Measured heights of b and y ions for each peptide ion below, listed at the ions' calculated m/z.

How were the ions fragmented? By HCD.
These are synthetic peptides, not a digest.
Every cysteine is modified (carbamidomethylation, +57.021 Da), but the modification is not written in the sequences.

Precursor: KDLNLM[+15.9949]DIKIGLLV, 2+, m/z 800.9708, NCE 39
[118.086, 111] <y(1)>
[231.170, 859] <y(2)>
[244.129, 736] <b(2)>
[344.254, 20] <y(3)>
[357.213, 999] <b(3)>
[423.705, 38] <b(7)(2+)>
[471.256, 231] <b(4)>
[514.360, 24] <y(5)>
[584.340, 449] <b(5)>
[600.836, 74] <b(10)(2+)>
[629.347, 170] <b(11)(2+)>
[642.455, 309] <y(6)>
[685.889, 45] <b(12)(2+)>
[731.376, 130] <b(6)>
[755.539, 111] <y(7)>
[846.403, 605] <b(7)>
[870.566, 46] <y(8)>
[959.487, 431] <b(8)>
[1017.601, 51] <y(9)>
[1087.582, 115] <b(9)>
[1200.666, 49] <b(10)>
[1257.687, 30] <b(11)>

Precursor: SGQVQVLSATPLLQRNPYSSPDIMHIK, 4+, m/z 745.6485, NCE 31
[145.061, 162] <b(2)>
[147.113, 91] <y(1)>
[260.197, 82] <y(2)>
[273.119, 654] <b(3)>
[285.158, 19] <y(7)(3+)>
[372.188, 325] <b(4)>
[397.256, 168] <y(3)>
[427.234, 333] <y(7)(2+)>
[470.750, 70] <y(8)(2+)>
[500.246, 186] <b(5)>
[528.296, 134] <y(4)>
[599.315, 314] <b(6)>
[600.314, 102] <y(15)(3+)>
[641.380, 176] <y(5)>
[644.324, 50] <y(11)(2+)>
[670.359, 299] <y(17)(3+)>
[704.042, 55] <y(18)(3+)>
[712.399, 145] <b(7)>
[756.407, 98] <y(6)>
[779.396, 73] <y(13)(2+)>
[799.431, 64] <b(8)>
[843.425, 152] <y(14)(2+)>
[853.460, 360] <y(7)>
[870.468, 69] <b(9)>
[899.967, 276] <y(15)(2+)>
[940.492, 136] <y(8)>
[956.509, 131] <y(16)(2+)>
[971.516, 71] <b(10)>
[1005.035, 999] <y(17)(2+)>
[1027.524, 293] <y(9)>
[1055.559, 134] <y(18)(2+)>
[1091.078, 64] <y(19)(2+)>
[1134.594, 227] <y(20)(2+)>
[1191.136, 114] <y(21)(2+)>
[1240.670, 37] <y(22)(2+)>
[1287.640, 24] <y(11)>

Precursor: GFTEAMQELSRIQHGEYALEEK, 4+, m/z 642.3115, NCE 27
[147.113, 70] <y(1)>
[205.097, 44] <b(2)>
[276.155, 150] <y(2)>
[306.145, 197] <b(3)>
[435.187, 116] <b(4)>
[506.225, 37] <b(5)>
[538.256, 59] <y(9)(2+)>
[601.307, 50] <y(15)(3+)>
[643.994, 155] <y(16)(3+)>
[682.337, 47] <b(12)(2+)>
[687.674, 334] <y(17)(3+)>
[711.353, 974] <y(18)(3+)>
[736.878, 45] <y(12)(2+)>
[752.383, 56] <y(6)>
[754.367, 999] <y(19)(3+)>
[780.394, 75] <y(13)(2+)>
[836.936, 133] <y(14)(2+)>
[901.458, 143] <y(15)(2+)>
[938.447, 100] <y(8)>
[965.487, 164] <y(16)(2+)>
[1024.978, 38] <b(18)(2+)>
[1031.007, 75] <y(17)(2+)>
[1066.526, 44] <y(18)(2+)>
[1075.505, 33] <y(9)>

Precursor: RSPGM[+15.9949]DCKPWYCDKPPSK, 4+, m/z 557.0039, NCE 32
[147.113, 376] <y(1)>
[186.120, 30] <y(5)(3+)>
[214.629, 25] <y(4)(2+)>
[234.145, 64] <y(2)>
[244.140, 257] <b(2)>
[273.129, 132] <b(5)(2+)>
[278.676, 95] <y(5)(2+)>
[330.642, 89] <b(6)(2+)>
[331.198, 146] <y(3)>
[336.190, 43] <y(6)(2+)>
[398.215, 478] <b(4)>
[411.183, 49] <b(10)(3+)>
[416.205, 143] <y(7)(2+)>
[426.538, 107] <y(10)(3+)>
[428.250, 999] <y(4)>
[474.705, 56] <b(8)(2+)>
[497.737, 128] <y(8)(2+)>
[522.579, 468] <y(12)(3+)>
[545.250, 204] <b(5)>
[556.345, 271] <y(5)>
[590.776, 100] <y(9)(2+)>
[616.271, 503] <b(10)(2+)>
[632.273, 59] <b(15)(3+)>
[639.303, 935] <y(10)(2+)>
[660.277, 558] <b(6)>
[661.292, 251] <y(16)(3+)>
[664.624, 62] <b(16)(3+)>
[671.372, 558] <y(6)>
[693.634, 318] <b(17)(3+)>
[697.803, 255] <b(11)(2+)>
[703.350, 137] <y(11)(2+)>
[777.818, 74] <b(12)(2+)>
[783.366, 61] <y(12)(2+)>
[820.308, 236] <b(7)>
[831.403, 434] <y(7)>
[835.331, 208] <b(13)(2+)>
[840.879, 116] <y(13)(2+)>
[948.403, 99] <b(8)>
[994.466, 145] <y(8)>

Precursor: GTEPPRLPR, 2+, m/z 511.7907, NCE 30
[159.076, 39] <b(2)>
[175.119, 90] <y(1)>
[272.172, 36] <y(2)>
[288.119, 7] <b(3)>
[368.235, 999] <y(6)(2+)>
[385.256, 23] <y(3)>
[432.756, 23] <y(7)(2+)>
[638.326, 11] <b(6)>
[638.410, 12] <y(5)>
[735.462, 42] <y(6)>
[751.410, 10] <b(7)>
[848.462, 38] <b(8)>

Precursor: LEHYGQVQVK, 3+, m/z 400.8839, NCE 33
[147.113, 999] <y(1)>
[237.158, 33] <y(4)(2+)>
[246.181, 826] <y(2)>
[374.240, 498] <y(3)>
[380.193, 839] <b(3)>
[473.308, 894] <y(4)>
[479.759, 324] <y(8)(2+)>
[543.256, 212] <b(4)>
[544.280, 146] <y(9)(2+)>
[600.278, 258] <b(5)>
[601.367, 108] <y(5)>
[658.388, 592] <y(6)>
[728.336, 494] <b(6)>
[821.452, 867] <y(7)>
[827.405, 59] <b(7)>

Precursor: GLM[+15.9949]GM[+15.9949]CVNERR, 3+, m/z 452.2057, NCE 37
[166.114, 245] <y(2)(2+)>
[171.113, 606] <b(2)>
[175.119, 999] <y(1)>
[287.656, 172] <y(4)(2+)>
[318.148, 85] <b(3)>
[331.220, 510] <y(2)>
[337.191, 176] <y(5)(2+)>
[417.206, 600] <y(6)(2+)>
[460.263, 46] <y(3)>
[490.724, 52] <y(7)(2+)>
[519.234, 608] <y(8)(2+)>
[592.752, 129] <y(9)(2+)>
[673.374, 47] <y(5)>

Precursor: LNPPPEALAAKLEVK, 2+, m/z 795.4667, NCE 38
[147.113, 339] <y(1)>
[228.134, 401] <b(2)>
[246.181, 288] <y(2)>
[375.224, 55] <y(3)>
[488.308, 122] <y(4)>
[584.850, 369] <y(11)(2+)>
[616.403, 131] <y(5)>
[633.377, 999] <y(12)(2+)>
[681.903, 190] <y(13)(2+)>
[687.440, 128] <y(6)>
[758.477, 163] <y(7)>
[871.561, 113] <y(8)>
[942.598, 112] <y(9)>
[1071.641, 98] <y(10)>
[1168.694, 384] <y(11)>
[1265.746, 200] <y(12)>